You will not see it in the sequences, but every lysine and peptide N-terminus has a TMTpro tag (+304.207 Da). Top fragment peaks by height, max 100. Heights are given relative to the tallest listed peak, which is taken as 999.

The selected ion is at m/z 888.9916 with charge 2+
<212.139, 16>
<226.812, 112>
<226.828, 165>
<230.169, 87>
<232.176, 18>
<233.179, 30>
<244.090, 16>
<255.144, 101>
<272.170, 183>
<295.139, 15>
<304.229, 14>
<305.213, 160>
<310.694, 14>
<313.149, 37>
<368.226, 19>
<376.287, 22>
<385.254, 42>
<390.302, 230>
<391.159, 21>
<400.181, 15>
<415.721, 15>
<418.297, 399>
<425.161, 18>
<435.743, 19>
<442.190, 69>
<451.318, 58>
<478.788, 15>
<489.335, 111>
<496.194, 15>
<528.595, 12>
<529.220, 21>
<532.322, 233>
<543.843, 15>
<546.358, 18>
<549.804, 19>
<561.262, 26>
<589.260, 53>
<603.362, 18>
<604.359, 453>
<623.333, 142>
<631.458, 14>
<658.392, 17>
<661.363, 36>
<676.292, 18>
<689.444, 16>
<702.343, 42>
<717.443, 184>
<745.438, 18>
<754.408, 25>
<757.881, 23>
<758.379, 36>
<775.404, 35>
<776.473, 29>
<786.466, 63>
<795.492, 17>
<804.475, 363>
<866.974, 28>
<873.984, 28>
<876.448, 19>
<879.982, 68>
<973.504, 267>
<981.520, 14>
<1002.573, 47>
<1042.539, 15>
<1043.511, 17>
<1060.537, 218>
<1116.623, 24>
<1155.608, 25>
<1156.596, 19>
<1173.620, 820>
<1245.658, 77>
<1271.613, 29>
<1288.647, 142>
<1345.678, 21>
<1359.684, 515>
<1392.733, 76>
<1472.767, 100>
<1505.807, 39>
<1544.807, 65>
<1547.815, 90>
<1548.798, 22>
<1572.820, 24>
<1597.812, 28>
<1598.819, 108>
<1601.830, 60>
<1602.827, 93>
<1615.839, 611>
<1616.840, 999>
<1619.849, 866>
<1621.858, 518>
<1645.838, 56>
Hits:
#1 IADLSPTNEFIPR (very high)
Modified residues: only the fixed ones
Error: -3.1 ppm
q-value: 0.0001
Protein match: Glycine dehydrogenase (decarboxylating) (gcvP, Q6MPZ6)
Peak assignments:
mz,ion
244.090,int. NE
255.144,y_2-NH3
272.170,y_2
295.139,int. PTN-H2O
305.213,tag ion
313.149,int. PTN
368.226,y_3-NH3
385.254,y_3
390.302,a_1
391.159,int. NEF
400.181,int. SPTN
418.297,b_1
442.190,int. PTNE
489.335,b_2
532.322,y_4
589.260,int. PTNEF
604.359,b_3
661.363,y_5
689.444,a_4
702.343,int. PTNEFI
717.443,b_4
758.379,y_6-NH3
775.404,y_6
786.466,b_5-H2O
804.475,b_5
876.448,y_7
879.982,precursor-H2O^2
973.504,y_8
1002.573,b_7
1043.511,y_9-NH3
1060.537,y_9
1116.623,b_8
1155.608,y_10-H2O
1156.596,y_10-NH3
1173.620,y_10
1245.658,b_9
1271.613,y_11-NH3
1288.647,y_11
1359.684,y_12
1392.733,b_10
1505.807,b_11

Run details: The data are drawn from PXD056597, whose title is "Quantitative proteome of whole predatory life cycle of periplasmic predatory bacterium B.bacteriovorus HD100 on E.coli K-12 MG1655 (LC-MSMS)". Sample species: Bdellovibrio bacteriovorus HD100. Experimental condition: strain: HD100 and K-12 MG1655; material: cell pellet; genotype: wild type; medium: Ca/HEPES buffer. The proteins had been digested by trypsin. What were the spectra measured on? Orbitrap Fusion Lumos.